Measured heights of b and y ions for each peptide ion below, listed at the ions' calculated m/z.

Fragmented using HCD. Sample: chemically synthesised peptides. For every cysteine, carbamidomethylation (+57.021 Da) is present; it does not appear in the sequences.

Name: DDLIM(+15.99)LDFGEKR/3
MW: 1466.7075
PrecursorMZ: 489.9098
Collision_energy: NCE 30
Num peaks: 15
175.119 13 y1
231.061 20 b2
303.214 21 y2
318.677 13 y5²⁺
344.145 13 b3
376.190 2 y6²⁺
432.732 10 y7²⁺
489.278 100 y4
506.250 51 y8²⁺
562.792 35 y9²⁺
619.334 12 y10²⁺
636.346 22 y5
751.373 26 y6
864.457 25 y7
1011.493 9 y8

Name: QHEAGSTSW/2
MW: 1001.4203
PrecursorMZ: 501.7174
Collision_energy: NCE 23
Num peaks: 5
205.097 100 y1
292.129 56 y2
393.177 8 y3
711.306 24 b7
798.338 84 b8

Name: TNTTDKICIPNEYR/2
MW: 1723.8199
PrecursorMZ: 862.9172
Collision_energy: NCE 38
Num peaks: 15
175.119 29 y1
216.098 53 b2
317.146 15 b3
338.182 34 y2
467.225 8 y3
476.221 8 y7²⁺
581.268 6 y4
678.321 100 y5
774.399 7 b7
791.405 29 y6
951.435 97 y7
1064.519 66 y8
1192.614 31 y9
1307.641 20 y10
1408.689 11 y11

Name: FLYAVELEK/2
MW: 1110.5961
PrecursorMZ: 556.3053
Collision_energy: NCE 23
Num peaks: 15
147.113 4 y1
261.160 63 b2
276.155 2 y2
389.239 2 y3
424.223 11 b3
426.229 11 y7²⁺
482.771 3 y8²⁺
495.260 4 b4
518.282 8 y4
594.329 3 b5
617.350 12 y5
688.388 25 y6
723.371 2 b6
851.451 100 y7
964.535 6 y8

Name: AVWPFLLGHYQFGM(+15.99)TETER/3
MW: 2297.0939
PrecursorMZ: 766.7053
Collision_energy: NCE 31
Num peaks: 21
171.113 23 b2
175.119 17 y1
304.162 3 y2
357.192 10 b3
405.209 15 y3
534.252 5 y4
635.299 15 y5
707.806 21 y11²⁺
736.317 21 y12²⁺
782.335 5 y6
792.859 22 y13²⁺
839.356 26 y7
849.401 38 y14²⁺
922.935 27 y15²⁺
971.462 100 y16²⁺
986.425 24 y8
1064.501 12 y17²⁺
1114.483 21 y9
1277.547 22 y10
1414.606 4 y11
1471.627 17 y12

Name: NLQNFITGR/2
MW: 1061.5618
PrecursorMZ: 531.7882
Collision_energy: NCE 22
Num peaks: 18
175.119 2 y1
228.134 54 b2
232.140 15 y2
297.174 1 y5²⁺
333.188 34 y3
356.193 26 b3
418.225 34 y7²⁺
446.272 32 y4
470.236 10 b4
474.767 22 y8²⁺
593.341 23 y5
617.304 14 b5
707.383 71 y6
730.388 6 b6
831.436 2 b7
835.442 100 y7
888.457 1 b8
948.526 1 y8

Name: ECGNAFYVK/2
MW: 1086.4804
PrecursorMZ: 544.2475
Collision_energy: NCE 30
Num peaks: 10
147.113 69 y1
246.181 29 y2
290.081 14 b2
409.245 44 y3
479.726 13 y8²⁺
556.313 34 y4
627.350 48 y5
741.393 20 y6
798.414 100 y7
958.445 6 y8

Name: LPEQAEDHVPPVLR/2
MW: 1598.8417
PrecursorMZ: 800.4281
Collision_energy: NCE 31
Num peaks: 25
175.119 11 y1
211.144 5 b2
288.203 3 y2
340.187 4 b3
468.245 4 b4
484.324 7 y4
510.243 1 b9²⁺
539.282 3 b5
566.809 3 y10²⁺
581.377 100 y5
630.838 5 y11²⁺
668.325 3 b6
680.445 13 y6
695.360 6 y12²⁺
743.886 41 y13²⁺
783.352 6 b7
817.504 25 y7
920.411 14 b8
932.531 13 y8
1019.479 23 b9
1061.574 12 y9
1132.611 14 y10
1260.670 5 y11
1389.712 8 y12
1486.765 1 y13

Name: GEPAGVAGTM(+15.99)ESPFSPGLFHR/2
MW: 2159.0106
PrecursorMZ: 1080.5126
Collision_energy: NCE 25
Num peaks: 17
175.119 5 y1
459.246 4 y3
511.251 10 b6
582.288 11 b7
726.405 21 y6
789.872 3 y14²⁺
813.437 8 y7
825.391 14 y15²⁺
903.436 5 y17²⁺
987.481 100 y19²⁺
1052.002 3 y20²⁺
1057.558 15 y9
1144.590 9 y10
1273.632 4 y11
1434.621 4 b15
1578.737 5 y14
1649.774 10 y15